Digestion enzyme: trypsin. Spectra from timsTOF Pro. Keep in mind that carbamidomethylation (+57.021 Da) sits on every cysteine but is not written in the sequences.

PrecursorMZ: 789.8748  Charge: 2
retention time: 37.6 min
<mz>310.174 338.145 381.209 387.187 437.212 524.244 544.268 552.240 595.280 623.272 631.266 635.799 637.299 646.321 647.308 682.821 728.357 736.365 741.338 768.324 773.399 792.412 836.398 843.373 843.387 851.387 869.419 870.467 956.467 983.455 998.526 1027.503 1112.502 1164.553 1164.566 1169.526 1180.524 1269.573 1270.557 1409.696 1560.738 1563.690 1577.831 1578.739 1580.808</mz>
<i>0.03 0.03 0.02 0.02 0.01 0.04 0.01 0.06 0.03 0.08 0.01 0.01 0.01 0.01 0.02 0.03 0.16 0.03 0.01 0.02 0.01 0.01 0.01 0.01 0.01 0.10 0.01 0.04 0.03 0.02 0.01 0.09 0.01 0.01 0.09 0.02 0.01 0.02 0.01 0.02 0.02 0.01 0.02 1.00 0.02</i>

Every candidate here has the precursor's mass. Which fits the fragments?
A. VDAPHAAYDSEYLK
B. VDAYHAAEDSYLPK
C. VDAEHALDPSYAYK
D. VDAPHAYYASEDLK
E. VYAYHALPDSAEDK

The answer is C, VDAEHALDPSYAYK. Match counts for b and y ions: 2 for A, 2 for B, 15 for C, 2 for D and 0 for E.

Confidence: high
Identified fragments: 310.174 -> y_2 +YK, 381.209 -> y_3 +A, 544.268 -> y_4 +Y, 728.357 -> y_6 +PS, 843.387 -> y_7 +D, 956.467 -> y_8 +L, 1027.503 -> y_9 +A, 1164.566 -> y_10 +H, 647.308 -> y_11++ +E, 682.821 -> y_12++ +A, 552.240 -> b_5, 623.272 -> b_6 +A, 736.365 -> b_7 +L, 851.387 -> b_8 +D, 1269.573 -> b_12, 1180.524 -> b_11-H2O, 524.244 -> a_5, 595.280 -> a_6, 1578.739 -> parent, 338.145 -> int(AEH), 437.212 -> int(HALD)